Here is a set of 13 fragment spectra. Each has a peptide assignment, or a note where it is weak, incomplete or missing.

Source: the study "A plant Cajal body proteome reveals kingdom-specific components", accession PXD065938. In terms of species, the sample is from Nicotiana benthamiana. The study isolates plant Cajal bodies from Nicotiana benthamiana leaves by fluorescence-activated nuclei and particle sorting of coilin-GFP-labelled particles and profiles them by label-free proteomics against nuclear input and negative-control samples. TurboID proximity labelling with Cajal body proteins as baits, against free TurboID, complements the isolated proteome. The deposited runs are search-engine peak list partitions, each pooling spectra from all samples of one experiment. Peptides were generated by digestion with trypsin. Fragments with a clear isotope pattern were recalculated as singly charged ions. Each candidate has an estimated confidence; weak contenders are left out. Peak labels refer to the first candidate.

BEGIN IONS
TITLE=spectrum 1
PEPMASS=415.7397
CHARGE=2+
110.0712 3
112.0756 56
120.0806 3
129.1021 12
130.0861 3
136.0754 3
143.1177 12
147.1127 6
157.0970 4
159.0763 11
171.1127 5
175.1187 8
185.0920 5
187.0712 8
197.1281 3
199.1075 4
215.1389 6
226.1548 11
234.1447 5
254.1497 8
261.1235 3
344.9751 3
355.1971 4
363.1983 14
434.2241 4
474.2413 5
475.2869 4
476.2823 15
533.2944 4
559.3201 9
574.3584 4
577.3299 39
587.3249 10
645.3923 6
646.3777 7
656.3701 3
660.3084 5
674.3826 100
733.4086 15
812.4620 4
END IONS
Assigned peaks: y1+ = 175.1187, y3+ = 363.1983, y4+ = 476.2823, b2+ = 185.0920, b4+ = 355.1971, a2+ = 157.0970
Top hit: SPLGLSTR, probability 70%; or PTVGLTSR, probability 20%

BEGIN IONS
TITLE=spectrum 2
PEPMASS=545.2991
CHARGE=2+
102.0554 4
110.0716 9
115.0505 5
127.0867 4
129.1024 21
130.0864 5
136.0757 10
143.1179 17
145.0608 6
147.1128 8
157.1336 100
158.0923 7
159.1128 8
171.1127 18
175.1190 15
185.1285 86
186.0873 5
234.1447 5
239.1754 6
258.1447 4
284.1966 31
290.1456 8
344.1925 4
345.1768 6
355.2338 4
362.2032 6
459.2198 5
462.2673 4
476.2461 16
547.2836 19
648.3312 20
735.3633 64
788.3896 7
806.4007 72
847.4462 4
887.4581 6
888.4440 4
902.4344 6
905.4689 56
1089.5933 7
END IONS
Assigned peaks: y1+ = 147.1128, y2+ = 234.1447, y3+ = 362.2032, y4+ = 476.2461, y5+ = 547.2836, y6+ = 648.3312, y7+ = 735.3633, y8+ = 806.4007, y9+ = 905.4689, b2+ = 185.1285, b3+ = 284.1966, b4+ = 355.2338, y1-H2O+ = 129.1024, y1-NH3+ = 130.0864, y3-H2O+ = 344.1925, y3-NH3+ = 345.1768, y4-NH3+ = 459.2198, y8-H2O+ = 788.3896, y9-H2O+ = 887.4581, y9-NH3+ = 888.4440, a2+ = 157.1336, precursor+ = 1089.5933, int. VA-CO = 143.1179, int. AN-CO = 158.0923, int. VA = 171.1127, int. AN = 186.0873, int. VAS = 258.1447
Top hit: AIVASTANQSK, probability 99%
Mods: none; Order not fixed by the main ion series: A1-I2

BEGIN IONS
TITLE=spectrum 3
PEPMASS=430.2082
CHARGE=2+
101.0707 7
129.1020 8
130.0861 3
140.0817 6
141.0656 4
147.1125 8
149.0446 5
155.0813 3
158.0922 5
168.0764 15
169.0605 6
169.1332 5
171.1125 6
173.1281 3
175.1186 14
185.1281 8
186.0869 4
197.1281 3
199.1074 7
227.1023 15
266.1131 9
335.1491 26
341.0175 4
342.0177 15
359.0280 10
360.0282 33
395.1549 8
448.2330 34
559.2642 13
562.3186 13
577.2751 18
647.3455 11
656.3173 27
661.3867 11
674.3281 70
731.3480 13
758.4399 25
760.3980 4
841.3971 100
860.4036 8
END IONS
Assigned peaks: y1+ = 175.1186, y2+ = 335.1491, y3+ = 448.2330, y4+ = 577.2751, y5+ = 674.3281, y6+ = 731.3480, b2+ = 186.0869, y4-H2O+ = 559.2642, y5-H2O+ = 656.3173, b2-H2O+ = 168.0764, b2-NH3+ = 169.0605, b3-NH3+ = 266.1131, b4-NH3+ = 395.1549, a1+ = 101.0707, a2+ = 158.0922, int. GP = 155.0813, int. PE-CO = 199.1074, int. PE = 227.1023
Top hit: QGPELC[Carbamidomethyl]R, probability 50%; or QGPEIC[Carbamidomethyl]R, probability 50%

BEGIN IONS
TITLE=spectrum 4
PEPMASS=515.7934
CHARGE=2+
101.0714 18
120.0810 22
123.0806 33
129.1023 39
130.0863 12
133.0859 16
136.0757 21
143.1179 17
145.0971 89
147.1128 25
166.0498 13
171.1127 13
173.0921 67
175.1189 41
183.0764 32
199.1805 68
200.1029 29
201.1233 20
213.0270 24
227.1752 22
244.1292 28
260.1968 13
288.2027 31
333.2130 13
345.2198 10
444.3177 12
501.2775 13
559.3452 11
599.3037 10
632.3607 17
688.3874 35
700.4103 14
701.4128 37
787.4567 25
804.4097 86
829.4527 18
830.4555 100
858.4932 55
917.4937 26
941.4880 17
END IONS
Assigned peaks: y1+ = 147.1128, y2+ = 260.1968, y4+ = 444.3177, y5+ = 559.3452, y6+ = 688.3874, y7+ = 787.4567, y8+ = 858.4932, b2+ = 173.0921, b3+ = 244.1292, y1-H2O+ = 129.1023, y1-NH3+ = 130.0863, a2+ = 145.0971
Top hit: TAAVEDALLK, probability 99%
Mods: none; Order not fixed by the main ion series: T1-A2, A7-L8

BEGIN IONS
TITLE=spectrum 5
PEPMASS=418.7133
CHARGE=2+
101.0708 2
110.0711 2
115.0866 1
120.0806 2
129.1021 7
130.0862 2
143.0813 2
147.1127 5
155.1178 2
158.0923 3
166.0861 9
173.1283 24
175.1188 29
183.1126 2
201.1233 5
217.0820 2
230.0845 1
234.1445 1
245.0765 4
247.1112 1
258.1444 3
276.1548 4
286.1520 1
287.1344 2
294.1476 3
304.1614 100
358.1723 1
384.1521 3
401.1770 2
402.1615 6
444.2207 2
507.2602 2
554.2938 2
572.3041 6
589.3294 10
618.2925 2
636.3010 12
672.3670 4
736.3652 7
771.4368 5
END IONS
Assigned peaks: y1+ = 147.1127, y2+ = 294.1476, y4+ = 507.2602, y5+ = 636.3010, b2+ = 201.1233, y1-H2O+ = 129.1021, y1-NH3+ = 130.0862, y5-CH4SO+ = 572.3041, y5-H2O+ = 618.2925, b2-H2O+ = 183.1126, a2+ = 173.1283
Top hit: TVENVM[Oxidation]K, probability 65%; or SLEVGGM[Oxidation]K, probability 15%; or other, probability 20%

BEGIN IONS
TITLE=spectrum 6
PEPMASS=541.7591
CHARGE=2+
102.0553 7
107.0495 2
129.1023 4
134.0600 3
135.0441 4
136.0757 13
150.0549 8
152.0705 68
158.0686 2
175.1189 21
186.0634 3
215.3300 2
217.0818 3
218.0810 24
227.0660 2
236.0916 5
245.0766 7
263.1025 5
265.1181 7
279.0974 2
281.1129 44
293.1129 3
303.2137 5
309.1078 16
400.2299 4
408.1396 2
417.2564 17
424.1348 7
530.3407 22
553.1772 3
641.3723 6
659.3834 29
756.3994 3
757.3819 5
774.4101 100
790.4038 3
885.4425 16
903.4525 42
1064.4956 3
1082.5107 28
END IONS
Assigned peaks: -
Top hit: unassigned

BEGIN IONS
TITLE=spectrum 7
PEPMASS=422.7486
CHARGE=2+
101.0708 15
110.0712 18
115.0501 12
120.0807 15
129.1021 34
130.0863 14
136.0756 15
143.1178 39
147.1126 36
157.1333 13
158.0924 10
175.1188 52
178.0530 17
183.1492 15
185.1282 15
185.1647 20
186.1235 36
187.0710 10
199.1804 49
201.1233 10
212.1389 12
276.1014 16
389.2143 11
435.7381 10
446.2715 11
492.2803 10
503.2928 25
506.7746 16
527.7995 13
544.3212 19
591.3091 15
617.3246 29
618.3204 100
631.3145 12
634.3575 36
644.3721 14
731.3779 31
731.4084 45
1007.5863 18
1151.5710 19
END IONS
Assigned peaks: y1+ = 175.1188, y4+ = 446.2715, y5+ = 503.2928, y6+ = 618.3204, y7+ = 731.4084, y1-NH3+ = 158.0924, a2+ = 199.1804
Top hit: IIDGVATR, probability 90%
Mods: none; Order not fixed by the main ion series: V5-T7

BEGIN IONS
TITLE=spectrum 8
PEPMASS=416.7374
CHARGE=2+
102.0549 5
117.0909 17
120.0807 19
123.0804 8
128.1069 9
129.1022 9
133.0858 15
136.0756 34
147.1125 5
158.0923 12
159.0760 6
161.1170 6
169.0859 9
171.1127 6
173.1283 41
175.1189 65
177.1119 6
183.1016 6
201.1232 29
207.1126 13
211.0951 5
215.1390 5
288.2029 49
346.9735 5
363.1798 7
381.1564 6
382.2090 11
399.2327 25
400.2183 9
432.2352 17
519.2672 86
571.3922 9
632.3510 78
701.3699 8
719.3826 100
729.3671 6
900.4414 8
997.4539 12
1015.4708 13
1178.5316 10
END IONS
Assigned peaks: y1+ = 175.1189, y3+ = 432.2352, y4+ = 519.2672, y5+ = 632.3510, y6+ = 719.3826, b2+ = 201.1232, y1-NH3+ = 158.0923, y6-H2O+ = 701.3699, a2+ = 173.1283
Top hit: LSISWAR, probability 90%
Mods: none; Order not fixed by the main ion series: W5-A6

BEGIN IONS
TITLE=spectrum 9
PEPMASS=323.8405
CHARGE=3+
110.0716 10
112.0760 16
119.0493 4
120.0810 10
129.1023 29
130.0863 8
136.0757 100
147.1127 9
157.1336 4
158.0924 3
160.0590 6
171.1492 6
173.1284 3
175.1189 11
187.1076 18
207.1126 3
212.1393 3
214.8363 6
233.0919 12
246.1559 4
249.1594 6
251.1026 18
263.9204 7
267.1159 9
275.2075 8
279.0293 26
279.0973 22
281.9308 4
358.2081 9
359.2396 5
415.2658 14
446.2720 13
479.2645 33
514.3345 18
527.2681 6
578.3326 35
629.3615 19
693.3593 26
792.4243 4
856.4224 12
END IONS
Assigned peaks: y1+ = 147.1127, y2+ = 275.2075, y4+ = 479.2645, y5+ = 578.3326, y6+ = 693.3593, y7+ = 856.4224, y1-H2O+ = 129.1023, y1-NH3+ = 130.0863, y4-CH4SO+ = 415.2658, y5-CH4SO+ = 514.3345, y6-CH4SO+ = 629.3615, y7-CH4SO+ = 792.4243, a2+ = 249.1594, int. YD-CO = 251.1026, int. YD = 279.0973, Imm-Y = 136.0757
Top hit: IYDVGM[Oxidation]KK, probability 98%
Mods: oxidation on M6; Order not fixed by the main ion series: G5-M6

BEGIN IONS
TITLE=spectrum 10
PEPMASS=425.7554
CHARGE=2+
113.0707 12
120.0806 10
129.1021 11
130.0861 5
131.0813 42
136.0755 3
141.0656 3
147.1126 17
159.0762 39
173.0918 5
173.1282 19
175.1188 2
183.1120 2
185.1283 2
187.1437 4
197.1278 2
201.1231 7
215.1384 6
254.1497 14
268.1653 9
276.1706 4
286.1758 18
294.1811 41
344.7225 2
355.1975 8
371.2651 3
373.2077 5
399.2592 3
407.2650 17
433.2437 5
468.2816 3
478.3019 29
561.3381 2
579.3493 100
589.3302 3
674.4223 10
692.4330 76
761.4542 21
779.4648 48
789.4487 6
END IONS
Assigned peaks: y1+ = 147.1126, y2+ = 294.1811, y3+ = 407.2650, y4+ = 478.3019, y5+ = 579.3493, y6+ = 692.4330, y7+ = 779.4648, b2+ = 159.0762, b4+ = 373.2077, y1-H2O+ = 129.1021, y1-NH3+ = 130.0861, y2-H2O+ = 276.1706, y5-H2O+ = 561.3381, y6-H2O+ = 674.4223, y7-H2O+ = 761.4542, b2-H2O+ = 141.0656, b3-H2O+ = 254.1497, b4-H2O+ = 355.1975, a2+ = 131.0813, int. TA = 173.0918, int. SL-CO = 173.1282, int. SL-H2O = 183.1120, int. AL = 185.1283, int. LT-CO = 187.1437, int. LT-H2O = 197.1278, int. SL = 201.1231, int. LT = 215.1384, int. LTA-H2O = 268.1653, int. LTA = 286.1758, int. LTAL = 399.2592, int. TALF = 433.2437, Imm-F = 120.0806
Top hit: ASLTALFK, probability 99%
Mods: none; Order not fixed by the main ion series: none

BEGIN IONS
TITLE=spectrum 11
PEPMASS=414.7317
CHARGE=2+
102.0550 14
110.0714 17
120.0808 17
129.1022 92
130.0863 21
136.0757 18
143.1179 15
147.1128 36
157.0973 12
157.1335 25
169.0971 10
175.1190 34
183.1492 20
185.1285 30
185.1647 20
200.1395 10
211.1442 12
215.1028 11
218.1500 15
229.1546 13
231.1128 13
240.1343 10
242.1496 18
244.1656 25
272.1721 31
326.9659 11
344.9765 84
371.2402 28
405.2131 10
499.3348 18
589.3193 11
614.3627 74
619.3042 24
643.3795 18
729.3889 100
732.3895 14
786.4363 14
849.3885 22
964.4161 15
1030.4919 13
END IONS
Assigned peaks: y1+ = 175.1190, y2+ = 272.1721, y3+ = 371.2402, y4+ = 499.3348, y5+ = 614.3627, y6+ = 729.3889, b2+ = 215.1028
Top hit: VDDKVPR, probability 98%
Mods: none; Order not fixed by the main ion series: none

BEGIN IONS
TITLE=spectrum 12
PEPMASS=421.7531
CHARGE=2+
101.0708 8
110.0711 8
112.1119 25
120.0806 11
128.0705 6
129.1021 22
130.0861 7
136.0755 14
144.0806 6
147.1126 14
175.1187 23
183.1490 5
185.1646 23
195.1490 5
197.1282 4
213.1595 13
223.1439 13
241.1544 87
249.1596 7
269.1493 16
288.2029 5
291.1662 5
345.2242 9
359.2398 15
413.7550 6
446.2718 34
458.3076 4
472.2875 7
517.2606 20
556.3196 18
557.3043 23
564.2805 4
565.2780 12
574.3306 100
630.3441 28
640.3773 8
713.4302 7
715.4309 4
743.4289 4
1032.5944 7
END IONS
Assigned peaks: y1+ = 147.1126, y3+ = 291.1662, y5+ = 517.2606, y6+ = 630.3441, y7+ = 743.4289, b2+ = 213.1595, y1-H2O+ = 129.1021, y1-NH3+ = 130.0861, b2-H2O+ = 195.1490, a2+ = 185.1646
Top hit: VILPEGSK, probability 90%
Mods: none; Order not fixed by the main ion series: P4-E5, G6-S7

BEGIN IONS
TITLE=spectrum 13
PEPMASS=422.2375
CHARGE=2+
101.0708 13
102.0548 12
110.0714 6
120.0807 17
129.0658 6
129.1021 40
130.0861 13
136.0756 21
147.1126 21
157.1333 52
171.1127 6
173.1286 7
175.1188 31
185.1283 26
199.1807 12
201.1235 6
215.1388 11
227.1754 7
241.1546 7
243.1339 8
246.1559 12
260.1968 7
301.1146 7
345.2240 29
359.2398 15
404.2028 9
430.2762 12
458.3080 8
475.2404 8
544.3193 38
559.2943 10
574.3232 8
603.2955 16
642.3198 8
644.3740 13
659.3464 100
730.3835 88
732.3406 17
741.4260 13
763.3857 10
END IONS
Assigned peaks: -
Top hit: none found